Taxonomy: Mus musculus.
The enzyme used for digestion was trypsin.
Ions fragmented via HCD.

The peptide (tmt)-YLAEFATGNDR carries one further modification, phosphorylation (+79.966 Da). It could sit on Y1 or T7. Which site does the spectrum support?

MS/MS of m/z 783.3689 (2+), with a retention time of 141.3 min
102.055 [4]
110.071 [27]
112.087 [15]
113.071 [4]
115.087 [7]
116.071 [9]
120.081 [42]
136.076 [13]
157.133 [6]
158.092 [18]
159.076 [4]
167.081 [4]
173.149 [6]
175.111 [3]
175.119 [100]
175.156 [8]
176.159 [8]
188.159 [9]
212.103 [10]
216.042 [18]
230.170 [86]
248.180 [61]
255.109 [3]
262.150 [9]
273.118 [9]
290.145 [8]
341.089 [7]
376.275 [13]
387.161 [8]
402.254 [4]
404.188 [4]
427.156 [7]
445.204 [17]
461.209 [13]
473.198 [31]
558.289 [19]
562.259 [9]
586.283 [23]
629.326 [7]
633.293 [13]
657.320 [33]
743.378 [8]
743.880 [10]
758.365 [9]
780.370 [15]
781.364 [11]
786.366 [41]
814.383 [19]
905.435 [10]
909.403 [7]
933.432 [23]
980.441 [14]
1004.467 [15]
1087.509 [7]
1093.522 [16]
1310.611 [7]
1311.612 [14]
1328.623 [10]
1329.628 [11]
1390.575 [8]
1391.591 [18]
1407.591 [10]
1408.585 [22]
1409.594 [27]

The modification is located at Y1, i.e. (tmt)-Y(ph)LAEFATGNDR. Evidence: b1 at 473.198, b3 at 657.320 and b4 at 786.366. Fits Y1. Does not fit T7.

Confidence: 99%
Ions assigned: imm E 102.06; imm R-NH3 112.09; imm F 120.08; imm Y 136.08; y1-NH3 158.09; internal-TG 159.08; y1 175.12; imm Y(ph) 216.04; intact tag 230.17; y2-NH3 273.12; y2 290.15; y3-NH3 387.16; y3 404.19; a1 445.20; y4 461.21; b1 473.20; a2 558.29; y5 562.26; b2 586.28; a3 629.33; y6 633.29; b3 657.32; a4 758.37; b4 786.37; a5 905.44; y8 909.40; b5 933.43; y9 980.44; b6 1004.47; b7-H2O 1087.51; y10 1093.52